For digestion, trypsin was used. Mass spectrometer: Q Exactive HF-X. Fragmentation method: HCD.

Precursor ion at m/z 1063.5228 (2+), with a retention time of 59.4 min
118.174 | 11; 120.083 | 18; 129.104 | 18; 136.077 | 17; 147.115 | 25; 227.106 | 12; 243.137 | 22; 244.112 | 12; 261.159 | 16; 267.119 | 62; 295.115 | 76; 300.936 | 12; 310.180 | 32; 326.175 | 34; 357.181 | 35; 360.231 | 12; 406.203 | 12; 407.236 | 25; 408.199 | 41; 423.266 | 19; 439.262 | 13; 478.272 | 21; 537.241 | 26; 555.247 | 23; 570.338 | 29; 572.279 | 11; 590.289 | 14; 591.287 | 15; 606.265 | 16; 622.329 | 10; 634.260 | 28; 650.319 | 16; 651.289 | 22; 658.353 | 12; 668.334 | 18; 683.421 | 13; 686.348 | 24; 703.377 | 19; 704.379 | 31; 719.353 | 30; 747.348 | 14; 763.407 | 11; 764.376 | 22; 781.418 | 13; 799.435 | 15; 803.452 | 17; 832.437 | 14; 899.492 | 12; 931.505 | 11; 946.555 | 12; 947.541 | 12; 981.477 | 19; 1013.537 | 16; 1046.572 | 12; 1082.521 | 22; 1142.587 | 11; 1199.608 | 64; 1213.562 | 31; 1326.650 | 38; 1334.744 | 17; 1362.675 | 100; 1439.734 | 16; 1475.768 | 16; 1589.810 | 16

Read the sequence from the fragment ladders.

From precursor m/z 1063.5228 and charge 2+, the neutral mass comes to 2125.031 Da.

Take water plus a proton (19.018) as the start and read the y series from the C-terminus:
y1 147.115: +128.097 = K
y2 310.180: +163.065 = Y
y3 423.266: +113.086 = L/I
y4 570.338: +147.072 = F
y5 683.421: +113.083 = L/I
y7 899.492: +216.071 = a gap, perhaps D + T, or E + S
y8 1013.537: +114.045 = N
y9 1142.587: +129.050 = E
y10 1199.608: +57.021 = G
y11 1362.675: +163.067 = Y
y12 1475.768: +113.093 = L/I
y13 1589.810: +114.042 = N
MH+ - last y ion: 536.23 = an unassigned stretch

b ladder as read from the N-terminus, with a proton (1.007) as the base:
b2 295.115: +294.108 = a gap, perhaps F + M(+15.99), or M + Y
b3 408.199: +113.084 = L/I
b4 537.241: +129.042 = E
b5 651.289: +114.048 = N
b6 764.376: +113.087 = L/I

That gives <gap 294.108>LENLYGEN<gap 216.071>LFLYK; these steps do not settle the rest. Any L could be I.

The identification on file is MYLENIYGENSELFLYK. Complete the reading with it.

294.108 Da is MY, whose residues add up to 294.104.
216.071 Da is SE, whose residues add up to 216.075.
The peptide's calculated mass is 2125.008 Da.

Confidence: secure
Fragment assignments: imm. F = 120.083, y_1-18 = 129.104, imm. Y = 136.077, y_1 = 147.115, int. LE = 243.137, a_2 = 267.119, b_2 = 295.115, y_2 = 310.180, int. YLE = 406.203, b_3 = 408.199, y_3 = 423.266, b_4 = 537.241, y_4 = 570.338, b_5-17 = 634.260, b_5 = 651.289, y_5 = 683.421, b_6-17 = 747.348, b_6 = 764.376, y_7 = 899.492, y_8 = 1013.537, y_9 = 1142.587, y_10 = 1199.608, y_11 = 1362.675, y_12 = 1475.768, y_13 = 1589.810
Likely also present: EGIGDTLIIMTGNSTFAEQK (2+), giving b_4 = 357.181, y_5 = 622.329, b_7 = 686.348, b_8 = 799.435, y_9 = 981.477, y_10 = 1082.521, y_11 = 1213.562, y_12 = 1326.650, y_13 = 1439.734